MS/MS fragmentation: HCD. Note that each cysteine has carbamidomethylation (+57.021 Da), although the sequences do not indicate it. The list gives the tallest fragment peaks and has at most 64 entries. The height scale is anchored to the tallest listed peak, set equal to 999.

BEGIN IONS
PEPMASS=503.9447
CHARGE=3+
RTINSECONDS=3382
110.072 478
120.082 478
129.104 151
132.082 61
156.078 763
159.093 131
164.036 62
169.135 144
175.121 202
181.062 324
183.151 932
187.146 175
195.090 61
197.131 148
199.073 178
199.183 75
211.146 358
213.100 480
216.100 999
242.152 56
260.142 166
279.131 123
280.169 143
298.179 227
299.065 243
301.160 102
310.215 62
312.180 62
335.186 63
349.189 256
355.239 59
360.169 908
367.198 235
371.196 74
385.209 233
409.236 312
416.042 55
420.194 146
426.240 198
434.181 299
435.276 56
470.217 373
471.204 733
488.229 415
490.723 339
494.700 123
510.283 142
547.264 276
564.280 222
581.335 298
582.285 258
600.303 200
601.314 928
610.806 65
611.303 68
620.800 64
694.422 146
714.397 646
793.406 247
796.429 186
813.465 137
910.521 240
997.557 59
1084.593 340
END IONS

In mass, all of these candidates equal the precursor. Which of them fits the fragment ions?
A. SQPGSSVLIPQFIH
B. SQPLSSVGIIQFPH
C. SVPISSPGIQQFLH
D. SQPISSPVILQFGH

D fits best.

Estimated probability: 0.99
Assignments: 110.072 is H immonium; 120.082 is F immonium; 156.078 is y1; 169.135 is internal-PV-CO; 183.151 is internal-PI-CO; 195.090 is y2-H2O; 197.131 is internal-PV; 199.073 is b2-NH3; 211.146 is internal-PI; 213.100 is y2; 216.100 is b2; 242.152 is internal-LQ; 280.169 is internal-PIS-H2O; 298.179 is internal-PIS; 301.160 is y5^2; 310.215 is internal-PVI; 349.189 is y6-NH3^2; 355.239 is internal-ILQ; 360.169 is y3; 371.196 is internal-SSPV; 385.209 is internal-PISS; 426.240 is b4; 470.217 is y4-H2O; 471.204 is y4-NH3; 488.229 is y4; 581.335 is internal-PISSPV; 582.285 is b6-H2O; 600.303 is b6; 601.314 is y5; 714.397 is y6; 796.429 is b8; 813.465 is y7; 910.521 is y8; 997.557 is y9; 1084.593 is y10